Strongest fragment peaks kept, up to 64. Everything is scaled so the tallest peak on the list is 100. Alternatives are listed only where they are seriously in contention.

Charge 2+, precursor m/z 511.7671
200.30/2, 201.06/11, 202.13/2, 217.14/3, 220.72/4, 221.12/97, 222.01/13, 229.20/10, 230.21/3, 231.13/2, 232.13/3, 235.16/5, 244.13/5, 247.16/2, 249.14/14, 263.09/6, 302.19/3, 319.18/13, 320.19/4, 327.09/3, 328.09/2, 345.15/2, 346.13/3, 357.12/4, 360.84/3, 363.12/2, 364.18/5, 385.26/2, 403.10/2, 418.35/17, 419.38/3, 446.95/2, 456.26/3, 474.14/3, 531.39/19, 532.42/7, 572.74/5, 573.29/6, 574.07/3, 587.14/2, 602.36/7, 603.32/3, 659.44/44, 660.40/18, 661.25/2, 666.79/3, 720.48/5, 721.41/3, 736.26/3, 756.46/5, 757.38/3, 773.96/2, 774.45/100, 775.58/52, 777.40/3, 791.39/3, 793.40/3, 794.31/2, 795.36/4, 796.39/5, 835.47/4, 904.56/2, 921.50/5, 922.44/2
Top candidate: TFDGALVSGR
Estimated confidence: 0.99
Precursor mass error: +0.4 ppm
Bonds covered: 8 of 9
From protein: FAD/NAD(P)-binding oxidoreductase family protein (F11F8_15, Q9SF45)
Taxon: Arabidopsis thaliana
Observed mass: 1021.520 Da
Peptide ends: one end was not made by the enzyme
Order not fixed by the main ion series: G9-R10
Annotation: y8 774.45; a2 221.12; y8 isotope 775.58; y7 659.44; y5 531.39; y7 isotope 660.40; y4 418.35; b2 249.14; y3 319.18; y6 602.36; y5 isotope 532.42; y8-H2O 756.46; y9 921.50; b3 364.18; y4 isotope 419.38; b5-H2O 474.14; b8 791.39; y2 232.13; y6 isotope 603.32; b3-H2O 346.13; y9 isotope 922.44; y9-NH3 904.56; b4-H2O 403.10

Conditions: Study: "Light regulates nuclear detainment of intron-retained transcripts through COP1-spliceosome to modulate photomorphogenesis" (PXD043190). The sample was obtained from Arabidopsis thaliana. The sample: genotype: DCS6 overexpression (YFP tag); treatment: immunoprecipitation bait DCS6 (YFP tag). Digestion of the proteins employed trypsin. Run on Orbitrap Fusion, fragmented with HCD. MS2 resolution: low (0.5 m/z tolerance).